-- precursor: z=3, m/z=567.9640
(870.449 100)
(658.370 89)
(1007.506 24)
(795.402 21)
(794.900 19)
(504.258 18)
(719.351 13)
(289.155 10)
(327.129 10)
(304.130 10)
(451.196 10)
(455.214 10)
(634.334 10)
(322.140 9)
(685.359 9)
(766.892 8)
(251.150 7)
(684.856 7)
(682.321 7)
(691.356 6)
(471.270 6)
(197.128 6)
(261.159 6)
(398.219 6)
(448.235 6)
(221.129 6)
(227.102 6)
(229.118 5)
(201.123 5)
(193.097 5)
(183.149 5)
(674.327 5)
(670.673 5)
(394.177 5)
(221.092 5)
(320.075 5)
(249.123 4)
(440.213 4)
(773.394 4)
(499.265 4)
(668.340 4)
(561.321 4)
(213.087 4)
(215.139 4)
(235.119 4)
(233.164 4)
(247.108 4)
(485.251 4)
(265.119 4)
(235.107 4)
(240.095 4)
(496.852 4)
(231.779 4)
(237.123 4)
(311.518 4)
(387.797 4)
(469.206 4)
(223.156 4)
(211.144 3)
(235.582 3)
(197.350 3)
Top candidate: LGYTFLHPDPLAMAR (near certain, 99%)
Monoisotopic mass: 1700.8708 Da
Precursor mass error: -0.4 ppm
Intensity explained: 71%
Bonds covered: 9 of 14
Species: Chlorobaculum tepidum
Order not shown by the fragments: G2-Y3, F5-L6, A12-R15
Peak identities: internal-PL-CO (183.15), internal-GY-CO (193.10), internal-PL (211.14), internal-PD (213.09), internal-GY (221.09), internal-TF-CO (221.13), internal-LH-CO (223.16), internal-FL-CO (233.16), internal-HP (235.12), internal-YT-CO (237.12), internal-YT-H2O (247.11), internal-TF (249.12), internal-LH (251.15), internal-FL (261.16), internal-YT (265.12), internal-GYT-H2O (304.13), internal-GYT (322.14), internal-FLH (398.22), y4 (448.24), internal-GYTF (469.21), internal-TFLH (499.27), y9++ (504.26), y5 (561.32), y11++ (634.33), y6 (658.37), y12++ (684.86), y12++ isotope (685.36), y7 (773.39), y14++ (794.90), y14++ isotope (795.40), y8 (870.45), y9 (1007.51)

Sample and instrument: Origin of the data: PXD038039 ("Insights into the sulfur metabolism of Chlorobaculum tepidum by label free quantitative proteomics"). Organism: Chlorobaculum tepidum TLS. Conditions of this sample: material: whole cell lysate; time: 40 hours post incubation. The digest was prepared with trypsin. Peptide fragmentation: HCD.